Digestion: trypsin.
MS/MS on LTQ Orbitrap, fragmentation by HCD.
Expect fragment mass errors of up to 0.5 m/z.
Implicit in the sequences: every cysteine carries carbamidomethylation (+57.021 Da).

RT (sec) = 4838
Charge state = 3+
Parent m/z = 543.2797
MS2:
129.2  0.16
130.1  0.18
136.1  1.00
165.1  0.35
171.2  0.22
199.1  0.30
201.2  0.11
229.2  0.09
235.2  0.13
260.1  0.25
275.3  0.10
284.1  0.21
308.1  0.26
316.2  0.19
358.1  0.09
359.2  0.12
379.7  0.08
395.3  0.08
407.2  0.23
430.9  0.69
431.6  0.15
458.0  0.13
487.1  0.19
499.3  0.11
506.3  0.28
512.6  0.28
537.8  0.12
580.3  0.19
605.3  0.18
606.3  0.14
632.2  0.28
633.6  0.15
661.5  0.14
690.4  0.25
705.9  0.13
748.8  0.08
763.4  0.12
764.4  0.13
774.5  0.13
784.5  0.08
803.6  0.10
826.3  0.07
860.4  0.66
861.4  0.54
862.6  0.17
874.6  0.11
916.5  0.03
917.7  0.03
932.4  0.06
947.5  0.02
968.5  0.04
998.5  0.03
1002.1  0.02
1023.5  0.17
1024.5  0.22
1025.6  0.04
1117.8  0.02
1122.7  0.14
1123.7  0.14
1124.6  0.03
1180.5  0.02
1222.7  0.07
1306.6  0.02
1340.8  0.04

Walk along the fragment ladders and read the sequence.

Precursor at m/z 543.2797 and 3+, hence neutral mass 1626.817 Da.

From the C-terminus, the y series, with water plus one proton (19.018) as its origin:
y2 275.3: +256.3 = possibly K/Q + K/Q
y 632.2: +356.9 = an unassigned stretch
y 763.4: +131.2 = M
y 860.4: +97.0 = P
y 1023.5: +163.1 = Y
MH+ minus the last y ion: 604.3 = an unassigned stretch

b series, read from the N-terminus, starting from a proton (1.007):
b2 308.1: +307.1 = possibly C(+57.02) + F, or C(+57.02) + M(+15.99) (order not shown)
b3 407.2: +99.1 = V
b4 506.3: +99.1 = V
b5 605.3: +99.0 = V

From these steps alone: [gap 307.1]VVVYPM[gap 356.9][gap 256.3].

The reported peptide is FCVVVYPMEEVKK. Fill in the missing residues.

307.1 = FC[+57.0215] (calculated 307.099)
356.9 = EEV (calculated 357.154)
256.3 = KK (calculated 256.190)
Its calculated mass is 1626.815 Da, and the precursor gives 1626.817.

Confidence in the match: 0.99
Ions assigned: 275.3 -> y2, 632.2 -> y5, 763.4 -> y6, 860.4 -> y7, 430.9 -> y7++, 1023.5 -> y8, 512.6 -> y8++, 308.1 -> b2, 407.2 -> b3, 506.3 -> b4, 605.3 -> b5, 130.1 -> y1-NH3, 136.1 -> Imm-Y